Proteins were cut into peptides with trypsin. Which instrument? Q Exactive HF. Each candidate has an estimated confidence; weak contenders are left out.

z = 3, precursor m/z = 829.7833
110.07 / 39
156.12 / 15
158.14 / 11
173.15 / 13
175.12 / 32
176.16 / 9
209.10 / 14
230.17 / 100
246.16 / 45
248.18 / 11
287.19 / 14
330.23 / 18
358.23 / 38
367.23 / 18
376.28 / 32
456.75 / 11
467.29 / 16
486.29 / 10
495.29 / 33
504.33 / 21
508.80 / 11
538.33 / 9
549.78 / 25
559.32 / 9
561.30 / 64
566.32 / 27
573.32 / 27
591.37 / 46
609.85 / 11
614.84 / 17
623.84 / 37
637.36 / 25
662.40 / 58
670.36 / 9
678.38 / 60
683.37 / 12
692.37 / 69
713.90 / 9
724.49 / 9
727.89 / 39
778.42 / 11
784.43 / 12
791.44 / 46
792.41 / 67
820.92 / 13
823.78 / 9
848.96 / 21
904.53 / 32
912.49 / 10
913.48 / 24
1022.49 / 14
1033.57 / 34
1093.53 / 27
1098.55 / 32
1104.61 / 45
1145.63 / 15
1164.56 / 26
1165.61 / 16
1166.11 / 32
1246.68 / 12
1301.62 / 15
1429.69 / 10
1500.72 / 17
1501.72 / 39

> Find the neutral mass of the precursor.
2486.328 Da, which is the difference m/z − 1.00728 multiplied by 3.

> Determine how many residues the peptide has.
Number of residues: 15.

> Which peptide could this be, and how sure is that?
(tmt)-HK(tmt)YEETHAELEASQK(tmt) (99%)

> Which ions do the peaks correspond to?
cleaved tag = 230.17, b7++ = 692.37, b9++ = 792.41, y4 = 662.40, y3 = 591.37, y5 = 791.44, y8 = 1104.61, b8++ = 727.89, H immonium = 110.07, b6++ = 623.84, y7 = 1033.57, y1 = 376.28, y6 = 904.53, b5++ = 573.32, b11++ = 913.48, b10++ = 848.96, y2 = 504.33, b1 = 367.23, b6-H2O++ = 614.84, b5 = 1145.63, internal-HA = 209.10, b6 = 1246.68, b7-H2O++ = 683.37, b4++ = 508.80, b2 = 724.49, p-H2O+++ = 823.78
Likely co-fragmented peptide: (tmt)-GAHAAFQADVSEAR, charge 2, m/z 829.92; its peaks: y1 = 175.12, y2 = 246.16, b2 = 358.23, b3 = 495.29, y5 = 561.30, b4 = 566.32, b5 = 637.36, b6 = 784.43, b7 = 912.49, y9 = 1022.49, y10 = 1093.53, b9 = 1098.55, y11 = 1164.56, y12 = 1301.62